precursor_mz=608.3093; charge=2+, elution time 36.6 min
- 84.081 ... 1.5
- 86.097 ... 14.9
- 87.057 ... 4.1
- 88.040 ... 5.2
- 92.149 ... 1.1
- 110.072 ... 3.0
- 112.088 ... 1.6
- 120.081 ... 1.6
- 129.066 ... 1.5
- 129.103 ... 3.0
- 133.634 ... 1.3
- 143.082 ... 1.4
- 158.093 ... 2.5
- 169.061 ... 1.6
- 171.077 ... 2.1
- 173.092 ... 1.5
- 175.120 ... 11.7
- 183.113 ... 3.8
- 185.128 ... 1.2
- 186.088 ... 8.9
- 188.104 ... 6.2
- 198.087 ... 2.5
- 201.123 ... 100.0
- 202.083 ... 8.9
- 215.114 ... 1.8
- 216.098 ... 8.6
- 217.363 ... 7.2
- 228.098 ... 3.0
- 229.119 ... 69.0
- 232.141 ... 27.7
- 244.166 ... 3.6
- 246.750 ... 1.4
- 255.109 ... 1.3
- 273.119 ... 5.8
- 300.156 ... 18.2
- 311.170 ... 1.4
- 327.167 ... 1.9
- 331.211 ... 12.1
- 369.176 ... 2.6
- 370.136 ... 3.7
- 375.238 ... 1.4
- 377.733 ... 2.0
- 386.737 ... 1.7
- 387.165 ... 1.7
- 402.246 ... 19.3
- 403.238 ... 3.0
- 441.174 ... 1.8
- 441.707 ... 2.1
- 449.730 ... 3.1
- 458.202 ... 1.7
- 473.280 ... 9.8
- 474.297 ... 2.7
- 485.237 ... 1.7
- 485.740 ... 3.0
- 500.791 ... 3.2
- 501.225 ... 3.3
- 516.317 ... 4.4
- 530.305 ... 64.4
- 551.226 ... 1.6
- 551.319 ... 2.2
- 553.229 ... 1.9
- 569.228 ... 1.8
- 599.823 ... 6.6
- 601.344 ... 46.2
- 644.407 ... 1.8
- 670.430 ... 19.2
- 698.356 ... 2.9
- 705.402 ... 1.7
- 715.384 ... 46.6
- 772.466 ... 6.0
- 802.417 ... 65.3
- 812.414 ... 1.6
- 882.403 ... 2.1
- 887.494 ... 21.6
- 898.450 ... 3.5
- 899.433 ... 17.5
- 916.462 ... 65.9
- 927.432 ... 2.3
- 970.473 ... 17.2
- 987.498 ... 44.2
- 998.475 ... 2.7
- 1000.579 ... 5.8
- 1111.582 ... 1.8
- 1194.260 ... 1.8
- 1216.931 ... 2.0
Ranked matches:
* DLANSNAGAAVGR: 0.99
Modifications: none; Elemental formula: C48H82N18O19; Monoisotopic mass: 1214.6004 Da; Precursor error: +3.0 ppm; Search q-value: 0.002; From protein: BTB/POZ domain-containing protein 6 (BTBD6, Q96KE9); Species: Homo sapiens; Order not shown by the fragments: D1-L2
Ion assignments: 201.12 -> a2; 229.12 -> b2; 916.46 -> y10; 802.42 -> y9; 530.31 -> y6; 715.38 -> y8; 601.34 -> y7; 987.50 -> y11; 232.14 -> y2; 402.25 -> y4; 300.16 -> b3; 899.43 -> y10-NH3; 970.47 -> y11-NH3; 86.10 -> immonium L/I; 331.21 -> y3; 175.12 -> y1; 473.28 -> y5; 186.09 -> internal-AN; 202.08 -> internal-NS; 273.12 -> internal-ANS; 88.04 -> a1; 87.06 -> immonium N; 898.45 -> y10-H2O; 449.73 -> y10-H2O++; 485.74 -> y11-NH3++; 698.36 -> y8-NH3; 158.09 -> y1-NH3; 215.11 -> y2-NH3; 387.17 -> internal-ANSN; 112.09 -> immonium R-NH3; 129.07 -> internal-AG; 143.08 -> internal-AA; 255.11 -> internal-ANS-H2O; 185.13 -> internal-LA
Probably mixed in: NTIDQKIVER (2+), giving 216.10 -> b2; 516.32 -> y4; 644.41 -> y5; 772.47 -> y6; 887.49 -> y7; 1000.58 -> y8

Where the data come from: The sample material stems from Homo sapiens. Conditions of this sample: extract: MHC class I immunoprecipitated peptides. No protease was used to prepare these peptides. Instrument: orbitrap.